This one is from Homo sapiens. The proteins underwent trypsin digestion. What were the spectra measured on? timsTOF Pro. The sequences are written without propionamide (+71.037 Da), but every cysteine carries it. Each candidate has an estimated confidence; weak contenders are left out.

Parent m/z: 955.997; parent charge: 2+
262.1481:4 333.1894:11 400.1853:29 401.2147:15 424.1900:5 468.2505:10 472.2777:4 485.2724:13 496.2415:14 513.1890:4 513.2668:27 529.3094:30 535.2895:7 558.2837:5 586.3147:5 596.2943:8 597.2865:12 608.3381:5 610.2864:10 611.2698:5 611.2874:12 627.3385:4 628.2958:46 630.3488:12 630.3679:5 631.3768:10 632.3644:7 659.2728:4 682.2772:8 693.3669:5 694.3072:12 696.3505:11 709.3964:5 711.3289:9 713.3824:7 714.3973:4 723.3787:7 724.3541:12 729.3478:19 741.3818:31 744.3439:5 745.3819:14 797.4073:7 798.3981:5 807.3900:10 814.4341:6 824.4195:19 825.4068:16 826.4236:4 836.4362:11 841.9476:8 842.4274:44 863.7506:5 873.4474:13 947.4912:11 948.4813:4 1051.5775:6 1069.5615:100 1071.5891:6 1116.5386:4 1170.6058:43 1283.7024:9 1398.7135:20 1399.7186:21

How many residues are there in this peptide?
The peptide is 18 residues long.

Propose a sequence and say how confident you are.
DLNGIDLTPVQDTPVASR
Certainty: confident
Could also be: none found

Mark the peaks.
- 262.1481: y2
- 333.1894: y3
- 400.1853: b4
- 485.2724: a5
- 496.2415: b5-17
- 513.2668: b5
- 529.3094: y5
- 535.2895: y10^2
- 610.2864: b6-18
- 611.2698: b6-17
- 628.2958: b6
- 630.3488: y6
- 713.3824: a7
- 723.3787: b7-18
- 724.3541: b7-17
- 741.3818: b7
- 745.3819: y7
- 814.4341: a8
- 824.4195: b8-18
- 825.4068: b8-17
- 841.9476: y16^2
- 842.4274: b8
- 873.4474: y8
- 947.4912: prec-17^2
- 1069.5615: y10
- 1170.6058: y11
- 1283.7024: y12
- 1398.7135: y13
- 1399.7186: y13 iso1